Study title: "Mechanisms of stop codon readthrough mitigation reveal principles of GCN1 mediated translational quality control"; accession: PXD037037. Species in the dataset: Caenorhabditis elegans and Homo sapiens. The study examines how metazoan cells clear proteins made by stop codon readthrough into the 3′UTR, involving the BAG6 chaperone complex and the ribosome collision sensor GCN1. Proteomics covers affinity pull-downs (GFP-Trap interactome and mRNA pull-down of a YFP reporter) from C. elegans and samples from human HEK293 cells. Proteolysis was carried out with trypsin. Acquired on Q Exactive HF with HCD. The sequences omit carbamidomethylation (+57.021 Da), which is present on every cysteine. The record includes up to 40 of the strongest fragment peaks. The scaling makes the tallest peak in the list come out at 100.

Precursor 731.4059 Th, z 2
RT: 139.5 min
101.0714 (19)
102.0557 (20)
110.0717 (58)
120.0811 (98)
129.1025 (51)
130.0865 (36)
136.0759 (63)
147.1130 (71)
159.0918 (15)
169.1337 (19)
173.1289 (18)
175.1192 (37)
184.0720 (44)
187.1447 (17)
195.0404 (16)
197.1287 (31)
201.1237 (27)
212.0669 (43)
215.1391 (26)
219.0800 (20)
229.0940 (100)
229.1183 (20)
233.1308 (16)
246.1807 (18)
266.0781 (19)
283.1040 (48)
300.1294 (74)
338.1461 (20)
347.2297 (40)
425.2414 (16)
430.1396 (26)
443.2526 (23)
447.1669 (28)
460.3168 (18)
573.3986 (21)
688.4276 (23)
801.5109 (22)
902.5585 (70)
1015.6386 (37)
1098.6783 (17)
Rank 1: NNAM(+15.99)ITIDLLTVK
ID confidence: 0.99
Other possibilities: none
Backbone bonds with an ion: 11 of 12
Organism: Caenorhabditis elegans
Neutral mass: 1460.797 Da
Order not shown by the fragments: none
Fragment ions:
101.0714 (19) none
102.0557 (20) none
110.0717 (58) none
120.0811 (98) none
129.1025 (51) y(1)-H2O
130.0865 (36) y(1)-NH3
136.0759 (63) none
147.1130 (71) y(1)
159.0918 (15) none
169.1337 (19) none
173.1289 (18) int(TV-CO)
175.1192 (37) none
184.0720 (44) none
187.1447 (17) int(IT-CO)
195.0404 (16) none
197.1287 (31) int(IT-H2O)
201.1237 (27) int(TV)
212.0669 (43) b(2)-NH3
215.1391 (26) int(IT)
219.0800 (20) int(AM(+15.99))
229.0940 (100) b(2)
229.1183 (20) int(ID)
233.1308 (16) none
246.1807 (18) y(2)
266.0781 (19) none
283.1040 (48) b(3)-NH3
300.1294 (74) b(3)
338.1461 (20) none
347.2297 (40) y(3)
425.2414 (16) none
430.1396 (26) b(4)-NH3
443.2526 (23) int(ITID)
447.1669 (28) b(4)
460.3168 (18) y(4)
573.3986 (21) y(5)
688.4276 (23) y(6)
801.5109 (22) y(7)
902.5585 (70) y(8)
1015.6386 (37) y(9)
1098.6783 (17) y(10)-CH4SO